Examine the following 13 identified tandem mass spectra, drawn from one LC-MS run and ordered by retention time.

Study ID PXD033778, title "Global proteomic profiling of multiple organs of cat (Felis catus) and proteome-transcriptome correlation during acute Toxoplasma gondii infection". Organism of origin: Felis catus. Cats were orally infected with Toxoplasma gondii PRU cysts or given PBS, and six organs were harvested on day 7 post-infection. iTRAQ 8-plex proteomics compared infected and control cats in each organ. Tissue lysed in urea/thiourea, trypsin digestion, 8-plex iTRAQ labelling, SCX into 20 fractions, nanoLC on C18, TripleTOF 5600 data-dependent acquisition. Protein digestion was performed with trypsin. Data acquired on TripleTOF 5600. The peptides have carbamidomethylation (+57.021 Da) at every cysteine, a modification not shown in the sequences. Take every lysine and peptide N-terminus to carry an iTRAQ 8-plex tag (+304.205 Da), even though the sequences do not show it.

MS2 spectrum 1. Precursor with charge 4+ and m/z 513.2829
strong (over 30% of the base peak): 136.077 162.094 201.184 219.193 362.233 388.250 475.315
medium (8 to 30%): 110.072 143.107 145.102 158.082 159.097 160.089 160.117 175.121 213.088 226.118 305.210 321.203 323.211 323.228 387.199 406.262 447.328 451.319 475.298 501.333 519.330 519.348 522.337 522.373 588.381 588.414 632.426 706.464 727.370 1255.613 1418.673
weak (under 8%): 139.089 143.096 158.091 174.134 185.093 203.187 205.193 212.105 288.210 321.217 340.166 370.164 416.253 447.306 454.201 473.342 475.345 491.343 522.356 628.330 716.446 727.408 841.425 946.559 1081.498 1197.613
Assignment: TIIYGNSNRPSGVPDR (90%)
Modified residues: only the fixed ones; Explained intensity: 25%; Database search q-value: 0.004; Neutral mass: 2049.102 Da; Residues whose order the peaks leave open: G5-R9, P10-V13, P14-D15
Explained peaks: y1 (175.121); y3 (387.199); y7 (727.370); y12 (1255.613); y13 (1418.673); b1 (406.262); b2 (519.348); b3 (632.426); y1-17 (158.091); b2-18 (501.333); a2 (491.343); Y immonium (136.077); intact tag (305.210)

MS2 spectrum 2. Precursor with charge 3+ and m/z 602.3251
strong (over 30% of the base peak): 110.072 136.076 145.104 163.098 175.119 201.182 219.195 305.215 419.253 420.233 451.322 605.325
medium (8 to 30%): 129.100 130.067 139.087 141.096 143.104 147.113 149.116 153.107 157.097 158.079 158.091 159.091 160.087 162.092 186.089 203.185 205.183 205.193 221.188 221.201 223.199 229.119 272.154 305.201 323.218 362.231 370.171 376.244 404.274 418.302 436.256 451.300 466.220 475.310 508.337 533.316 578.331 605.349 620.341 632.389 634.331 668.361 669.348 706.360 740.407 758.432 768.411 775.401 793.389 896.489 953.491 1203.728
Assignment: NWYQGAICGK (98%)
Modified residues: only the fixed ones; Explained intensity: 26%; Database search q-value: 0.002; Source protein: Periostin (POSTN, A0ABI7ZPA9); Neutral mass: 1803.953 Da; Residues whose order the peaks leave open: Q4-G5, A6-I7
Explained peaks: y1 (451.322); y2 (508.337); y3 (668.361); b1 (419.253); b2 (605.325); b3 (768.411); b5 (953.491); a3 (740.407); Y immonium (136.076); W immonium (159.091)

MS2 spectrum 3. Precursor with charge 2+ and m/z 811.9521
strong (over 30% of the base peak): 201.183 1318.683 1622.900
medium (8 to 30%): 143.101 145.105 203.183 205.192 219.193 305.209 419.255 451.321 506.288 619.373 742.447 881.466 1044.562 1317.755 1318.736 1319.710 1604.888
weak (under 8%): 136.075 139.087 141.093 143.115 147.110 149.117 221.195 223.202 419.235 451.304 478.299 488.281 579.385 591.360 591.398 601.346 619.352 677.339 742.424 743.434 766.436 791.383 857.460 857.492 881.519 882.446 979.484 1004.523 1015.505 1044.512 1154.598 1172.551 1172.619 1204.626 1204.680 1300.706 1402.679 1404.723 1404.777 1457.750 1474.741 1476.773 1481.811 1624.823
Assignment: NSLFDYQK (99%)
Modified residues: only the fixed ones; Explained intensity: 38%; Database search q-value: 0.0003; Source protein: Fibrinogen alpha chain (FGA, A0ABI7Z0H7); Neutral mass: 1621.890 Da; Residues whose order the peaks leave open: none
Explained peaks: y1 (451.321); y2 (579.385); y3 (742.447); y4 (857.460); y5 (1004.523); b1 (419.255); b2 (506.288); b3 (619.373); b4 (766.436); b5 (881.466); b6 (1044.512); b2-18 (488.281); b7-18 (1154.598); a2 (478.299); precursor (1622.900); Y immonium (136.075)

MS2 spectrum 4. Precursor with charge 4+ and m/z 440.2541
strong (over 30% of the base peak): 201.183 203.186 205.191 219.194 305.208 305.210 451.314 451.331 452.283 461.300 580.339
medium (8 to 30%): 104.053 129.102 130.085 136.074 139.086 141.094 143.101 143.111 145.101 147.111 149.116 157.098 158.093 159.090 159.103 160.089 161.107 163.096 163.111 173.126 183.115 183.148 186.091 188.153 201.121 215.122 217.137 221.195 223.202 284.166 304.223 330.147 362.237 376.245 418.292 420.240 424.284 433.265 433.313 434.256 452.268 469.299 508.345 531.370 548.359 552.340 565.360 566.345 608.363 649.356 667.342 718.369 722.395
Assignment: FQSLNADINK (90%)
Modified residues: only the fixed ones; Explained intensity: 18%; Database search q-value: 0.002; Source protein: Serpin domain-containing protein (SERPINB1, A0ABI7ZJH1); Neutral mass: 1756.987 Da; Residues whose order the peaks leave open: S3-I8
Explained peaks: y1 (451.314); y2 (565.360); b1 (452.283); b2 (580.339); b3-18 (649.356); a1 (424.284); a2 (552.340)

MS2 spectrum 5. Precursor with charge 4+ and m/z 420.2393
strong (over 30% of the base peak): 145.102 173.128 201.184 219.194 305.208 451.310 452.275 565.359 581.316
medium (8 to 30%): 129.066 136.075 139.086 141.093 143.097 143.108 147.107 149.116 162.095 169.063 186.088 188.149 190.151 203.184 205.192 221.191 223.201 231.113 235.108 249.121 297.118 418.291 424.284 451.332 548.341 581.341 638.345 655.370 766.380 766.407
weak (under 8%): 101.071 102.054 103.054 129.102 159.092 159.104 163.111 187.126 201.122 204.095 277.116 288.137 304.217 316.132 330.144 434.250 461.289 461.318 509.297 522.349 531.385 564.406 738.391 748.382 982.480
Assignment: FEGQFSINK (99%)
Modified residues: only the fixed ones; Explained intensity: 38%; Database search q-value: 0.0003; Source protein: Endoplasmic reticulum-Golgi intermediate compartment protein (ERGIC1, A0ABI7YZG3); Neutral mass: 1676.928 Da; Residues whose order the peaks leave open: F5-I7
Explained peaks: y1 (451.310); y2 (565.359); b1 (452.275); b2 (581.316); b3 (638.345); b4 (766.407); y2-17 (548.341); b4-18 (748.382); b6-18 (982.480); a1 (424.284); Q immonium (101.071); E immonium (102.054); intact tag (305.208)

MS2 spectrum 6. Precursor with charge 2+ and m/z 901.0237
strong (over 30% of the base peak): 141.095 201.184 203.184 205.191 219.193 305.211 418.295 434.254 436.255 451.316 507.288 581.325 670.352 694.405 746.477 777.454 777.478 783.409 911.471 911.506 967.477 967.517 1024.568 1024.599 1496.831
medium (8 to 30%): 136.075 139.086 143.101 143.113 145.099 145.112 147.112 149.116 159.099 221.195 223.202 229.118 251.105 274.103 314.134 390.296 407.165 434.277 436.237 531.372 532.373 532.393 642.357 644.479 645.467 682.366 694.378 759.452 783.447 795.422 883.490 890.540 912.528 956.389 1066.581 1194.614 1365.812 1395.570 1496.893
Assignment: MAYLQIPGTAK (99%)
Modified residues: only the fixed ones; Explained intensity: 30%; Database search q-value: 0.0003; Source protein: Calcium-activated chloride channel regulator 1 (CLCA1, A0ABI7YQI1); Neutral mass: 1800.033 Da; Residues whose order the peaks leave open: P7-A10
Explained peaks: y1 (451.316); y5 (777.478); y10 (1365.812); b1 (436.255); b2 (507.288); b3 (670.352); b4 (783.447); b5 (911.506); b6 (1024.568); y5-18 (759.452); a3 (642.357); Y immonium (136.075); intact tag (305.211)

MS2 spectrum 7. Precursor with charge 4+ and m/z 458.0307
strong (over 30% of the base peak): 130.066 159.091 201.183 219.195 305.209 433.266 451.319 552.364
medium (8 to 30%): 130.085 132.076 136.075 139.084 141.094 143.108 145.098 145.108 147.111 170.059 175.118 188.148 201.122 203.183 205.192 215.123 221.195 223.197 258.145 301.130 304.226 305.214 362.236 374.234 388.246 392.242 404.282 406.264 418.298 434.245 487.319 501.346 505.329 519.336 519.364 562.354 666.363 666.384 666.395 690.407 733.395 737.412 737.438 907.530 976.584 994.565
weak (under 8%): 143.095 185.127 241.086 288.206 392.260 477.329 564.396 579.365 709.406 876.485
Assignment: TLM[+15.9949]ALGSLAVTK (99%)
Modified residues: oxidation on M3; Explained intensity: 23%; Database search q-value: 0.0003; Source protein: Transgelin (TAGLN, A0ABI8ADB1); Neutral mass: 1828.094 Da; Residues whose order the peaks leave open: L5-G6, L8-V10
Explained peaks: y1 (451.319); y2 (552.364); b1 (406.264); b2 (519.336); b3 (666.384); b4 (737.412); b6 (907.530); b7 (994.565); LGS internal (258.145); intact tag (305.214)

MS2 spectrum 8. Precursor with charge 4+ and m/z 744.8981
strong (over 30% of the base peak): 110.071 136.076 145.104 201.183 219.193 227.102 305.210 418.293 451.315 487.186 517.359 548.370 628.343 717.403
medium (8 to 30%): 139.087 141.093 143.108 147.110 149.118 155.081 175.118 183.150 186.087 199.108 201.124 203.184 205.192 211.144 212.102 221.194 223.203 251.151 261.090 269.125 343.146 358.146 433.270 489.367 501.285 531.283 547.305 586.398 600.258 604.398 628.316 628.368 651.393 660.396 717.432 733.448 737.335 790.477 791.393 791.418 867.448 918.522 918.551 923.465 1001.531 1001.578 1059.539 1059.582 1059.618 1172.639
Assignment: LVSEGQTLPEMEIHLQTDAEK (90%)
Modified residues: only the fixed ones; Explained intensity: 27%; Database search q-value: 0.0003; Source protein: Histidine kinase/HSP90-like ATPase domain-containing protein (TRAP1, A0ABI7WSF0); Neutral mass: 2975.563 Da; Residues whose order the peaks leave open: T7-D18, A19-E20
Explained peaks: y1 (451.315); y3 (651.393); b1 (418.293); b2 (517.359); b3 (604.398); b4 (733.448); b5 (790.477); b6 (918.522); b3-18 (586.398); a2 (489.367); PEME internal (487.186); H immonium (110.071); intact tag (305.210)

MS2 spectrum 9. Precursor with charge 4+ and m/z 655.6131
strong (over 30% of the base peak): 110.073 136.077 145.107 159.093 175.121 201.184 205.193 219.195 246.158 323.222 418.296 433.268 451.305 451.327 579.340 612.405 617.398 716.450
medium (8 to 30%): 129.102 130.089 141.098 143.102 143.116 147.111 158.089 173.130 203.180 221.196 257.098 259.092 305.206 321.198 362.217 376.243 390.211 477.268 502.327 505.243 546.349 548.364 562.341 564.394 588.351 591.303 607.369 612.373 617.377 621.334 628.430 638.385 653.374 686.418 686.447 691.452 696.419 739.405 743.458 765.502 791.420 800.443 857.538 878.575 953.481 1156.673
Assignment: LPLHLYDTPGSTYNLQILTR (90%)
Modified residues: only the fixed ones; Explained intensity: 25%; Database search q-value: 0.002; Source protein: E3 ubiquitin-protein ligase (HECTD1, A0ABI7Z9K0); Neutral mass: 2618.423 Da; Residues whose order the peaks leave open: P2-L3, Y6-D7, T8-T12, Y13-Q16, I17-T19
Explained peaks: y1 (175.121); y4 (502.327); b1 (418.296); b3 (628.430); b4 (765.502); b5 (878.575); b7 (1156.673); b12^2 (800.443); y1-17 (158.089); y5-18 (612.373); b12-18^2 (791.420); H immonium (110.073); Y immonium (136.077)

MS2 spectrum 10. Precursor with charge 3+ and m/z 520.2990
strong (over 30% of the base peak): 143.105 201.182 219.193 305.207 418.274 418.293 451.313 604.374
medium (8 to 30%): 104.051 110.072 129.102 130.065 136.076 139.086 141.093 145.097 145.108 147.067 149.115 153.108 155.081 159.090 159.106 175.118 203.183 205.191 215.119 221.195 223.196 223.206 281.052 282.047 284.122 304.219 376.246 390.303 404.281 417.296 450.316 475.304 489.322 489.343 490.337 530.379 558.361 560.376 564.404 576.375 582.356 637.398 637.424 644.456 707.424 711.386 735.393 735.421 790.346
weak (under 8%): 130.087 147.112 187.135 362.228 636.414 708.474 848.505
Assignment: IWMLEMK (99%)
Modified residues: only the fixed ones; Explained intensity: 29%; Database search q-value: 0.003; Source protein: Zinc finger ZZ-type and EF-hand domain containing 1 (ZZEF1, A0ABI7XF61); Neutral mass: 1557.875 Da; Residues whose order the peaks leave open: none
Explained peaks: y1 (451.313); y2 (582.356); b1 (418.293); b2 (604.374); b3 (735.421); b4 (848.505); a1 (390.303); a2 (576.375); a3 (707.424); M immonium (104.051); W immonium (159.090)

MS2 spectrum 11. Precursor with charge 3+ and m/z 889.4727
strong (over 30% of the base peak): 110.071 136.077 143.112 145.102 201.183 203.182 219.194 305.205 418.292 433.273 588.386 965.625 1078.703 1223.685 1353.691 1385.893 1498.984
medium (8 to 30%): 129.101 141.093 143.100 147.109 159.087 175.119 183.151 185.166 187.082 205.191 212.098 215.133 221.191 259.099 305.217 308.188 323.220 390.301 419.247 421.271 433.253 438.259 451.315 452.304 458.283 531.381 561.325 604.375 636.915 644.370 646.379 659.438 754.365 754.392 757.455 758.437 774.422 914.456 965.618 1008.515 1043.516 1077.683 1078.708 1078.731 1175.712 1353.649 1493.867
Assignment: QPNIISQLDPVNEHMLNMIR (90%)
Modified residues: only the fixed ones; Explained intensity: 20%; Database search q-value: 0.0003; Source protein: RNA helicase (DHX9, A0ABI7WE28); Neutral mass: 2665.396 Da; Residues whose order the peaks leave open: P2-N3, I5-D9, P10-N12, E13-M15, L16-N17, M18-I19
Explained peaks: y1 (175.119); y3 (419.247); y5 (646.379); y8 (1043.516); y11 (1353.691); b1 (433.273); b3 (644.370); b4 (757.455); H immonium (110.071); intact tag (305.217)

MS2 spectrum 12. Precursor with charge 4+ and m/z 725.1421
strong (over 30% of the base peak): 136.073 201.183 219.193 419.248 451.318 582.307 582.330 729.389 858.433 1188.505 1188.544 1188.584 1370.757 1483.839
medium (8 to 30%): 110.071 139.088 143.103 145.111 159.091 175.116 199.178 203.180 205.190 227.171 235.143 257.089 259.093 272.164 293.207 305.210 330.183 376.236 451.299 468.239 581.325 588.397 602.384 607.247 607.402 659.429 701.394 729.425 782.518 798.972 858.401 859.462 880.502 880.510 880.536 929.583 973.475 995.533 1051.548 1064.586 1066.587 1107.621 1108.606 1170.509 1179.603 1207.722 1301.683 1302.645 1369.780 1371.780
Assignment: NYFENTDILIYVIDSADRK (99%)
Modified residues: only the fixed ones; Explained intensity: 37%; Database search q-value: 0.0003; Source protein: ARF like GTPase 3 (ARL3, A0ABI7XCL9); Neutral mass: 2896.539 Da; Residues whose order the peaks leave open: N5-D7, Y11-V12, S15-R18
Explained peaks: y1 (451.318); y5 (880.510); y6 (995.533); y7 (1108.606); y9 (1370.757); y10 (1483.839); y11^2 (798.972); b1 (419.248); b2 (582.330); b3 (729.389); b4 (858.433); b7 (1188.544); a3 (701.394); Y immonium (136.073); intact tag (305.210)

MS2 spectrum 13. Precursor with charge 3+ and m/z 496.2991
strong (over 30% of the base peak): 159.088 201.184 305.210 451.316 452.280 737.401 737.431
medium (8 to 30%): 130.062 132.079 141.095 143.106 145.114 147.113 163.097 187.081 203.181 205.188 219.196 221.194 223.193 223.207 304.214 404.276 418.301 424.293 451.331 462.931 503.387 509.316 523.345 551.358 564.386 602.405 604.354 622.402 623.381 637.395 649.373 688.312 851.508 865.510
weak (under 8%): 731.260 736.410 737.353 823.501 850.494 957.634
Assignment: FVADLWK (99%)
Modified residues: only the fixed ones; Explained intensity: 31%; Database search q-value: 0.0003; Source protein: Myosin heavy chain 11 (MYH11, A0ABI7XLU1); Neutral mass: 1485.875 Da; Residues whose order the peaks leave open: V2-A3
Explained peaks: y1 (451.316); y2 (637.395); y4 (865.510); b1 (452.280); b4 (737.401); b5 (850.494); a2 (523.345); intact tag (305.210)